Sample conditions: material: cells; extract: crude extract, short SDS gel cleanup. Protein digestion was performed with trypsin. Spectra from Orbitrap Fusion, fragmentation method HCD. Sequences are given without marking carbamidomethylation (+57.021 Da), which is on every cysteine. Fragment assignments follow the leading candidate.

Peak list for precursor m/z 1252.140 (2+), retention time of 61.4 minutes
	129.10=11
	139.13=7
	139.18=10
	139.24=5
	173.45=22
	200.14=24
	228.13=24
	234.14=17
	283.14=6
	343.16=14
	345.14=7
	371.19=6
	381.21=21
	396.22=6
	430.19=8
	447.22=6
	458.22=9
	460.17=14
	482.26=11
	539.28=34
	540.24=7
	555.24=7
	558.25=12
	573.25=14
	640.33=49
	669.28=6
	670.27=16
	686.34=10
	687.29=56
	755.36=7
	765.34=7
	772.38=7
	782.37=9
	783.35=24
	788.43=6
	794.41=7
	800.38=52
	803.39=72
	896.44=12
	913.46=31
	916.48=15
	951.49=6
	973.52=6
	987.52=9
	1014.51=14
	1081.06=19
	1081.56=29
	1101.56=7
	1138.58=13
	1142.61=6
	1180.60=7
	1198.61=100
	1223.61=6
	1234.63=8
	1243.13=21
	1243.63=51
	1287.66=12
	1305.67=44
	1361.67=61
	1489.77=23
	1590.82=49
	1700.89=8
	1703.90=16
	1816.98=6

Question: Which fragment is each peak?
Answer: 234.14 y2 | 381.21 y3 | 482.26 y4 | 539.28 y5 | 640.33 y6 | 803.39 y7 | 916.48 y8 | 987.52 y9 | 1101.56 y10 | 1198.61 y11 | 1361.67 y12 | 1489.77 y13 | 1590.82 y14 | 1703.90 y15 | 1816.98 y16 | 973.52 y17²⁺ | 1081.06 y19²⁺ | 1138.58 y20²⁺ | 228.13 b2 | 343.16 b3 | 430.19 b4 | 558.25 b5 | 687.29 b6 | 800.38 b7 | 913.46 b8 | 1014.51 b9 | 1142.61 b10 | 1305.67 b11 | 794.41 b14²⁺ | 1700.89 b15 | 129.10 y1-H2O | 1180.60 y11-H2O | 540.24 b5-H2O | 669.28 b6-H2O | 670.27 b6-NH3 | 782.37 b7-H2O | 783.35 b7-NH3 | 896.44 b8-NH3 | 1287.66 b11-H2O | 200.14 a2 | 772.38 a7 | 1243.13 precursor-H2O²⁺ | 1243.63 precursor-NH3²⁺ | 283.14 int. PNA | 345.14 int. SQE | 371.19 int. QEL | 396.22 int. PNAI | 458.22 int. SQEL | 460.17 int. DSQE | 1081.56 y19²⁺ M+1

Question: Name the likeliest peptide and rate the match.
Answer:
1) NIDSQELITKYPNAIYTGTFSK | 99%